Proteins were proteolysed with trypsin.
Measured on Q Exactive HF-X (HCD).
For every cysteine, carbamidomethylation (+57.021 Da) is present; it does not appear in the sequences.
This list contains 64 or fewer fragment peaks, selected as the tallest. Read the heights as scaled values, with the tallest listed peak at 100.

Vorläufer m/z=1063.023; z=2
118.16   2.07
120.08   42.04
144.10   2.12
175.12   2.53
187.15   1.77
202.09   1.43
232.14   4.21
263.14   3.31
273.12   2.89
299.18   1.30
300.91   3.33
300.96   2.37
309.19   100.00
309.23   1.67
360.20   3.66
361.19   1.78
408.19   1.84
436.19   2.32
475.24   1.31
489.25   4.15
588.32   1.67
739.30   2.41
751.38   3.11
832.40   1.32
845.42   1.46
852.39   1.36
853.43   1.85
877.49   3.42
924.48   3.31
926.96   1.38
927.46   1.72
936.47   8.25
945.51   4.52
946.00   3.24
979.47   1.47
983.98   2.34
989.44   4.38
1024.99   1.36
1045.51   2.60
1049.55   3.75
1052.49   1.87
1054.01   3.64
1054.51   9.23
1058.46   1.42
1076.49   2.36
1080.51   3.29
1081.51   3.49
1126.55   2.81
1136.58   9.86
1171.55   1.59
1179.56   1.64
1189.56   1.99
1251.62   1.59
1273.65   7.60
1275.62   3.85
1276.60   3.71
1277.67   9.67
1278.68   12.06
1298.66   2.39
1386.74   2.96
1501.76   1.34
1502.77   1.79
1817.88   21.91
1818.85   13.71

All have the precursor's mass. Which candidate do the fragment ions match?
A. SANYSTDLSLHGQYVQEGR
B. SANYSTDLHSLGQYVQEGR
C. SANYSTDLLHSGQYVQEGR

It's B: SANYSTDLHSLGQYVQEGR.

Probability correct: 99%
Matched peaks:
- 175.12: y1+
- 232.14: y2+
- 273.12: b3+
- 299.18: LGQ internal
- 361.19: y3+
- 408.19: a4+
- 436.19: b4+
- 489.25: y4+
- 588.32: y5+
- 739.30: b7+
- 751.38: y6+
- 845.42: y15++
- 852.39: b8+
- 926.96: y16++
- 927.46: y16++ M+1
- 936.47: y8+
- 983.98: y17++
- 989.44: b9+
- 1049.55: y9+
- 1054.01: precursor-H2O++
- 1054.51: precursor-NH3++
- 1058.46: b10-H2O+
- 1076.49: b10+
- 1136.58: y10+
- 1171.55: b11-H2O+
- 1189.56: b11+
- 1273.65: y11+
- 1386.74: y12+
- 1501.76: y13+
- 1502.77: y13+ M+1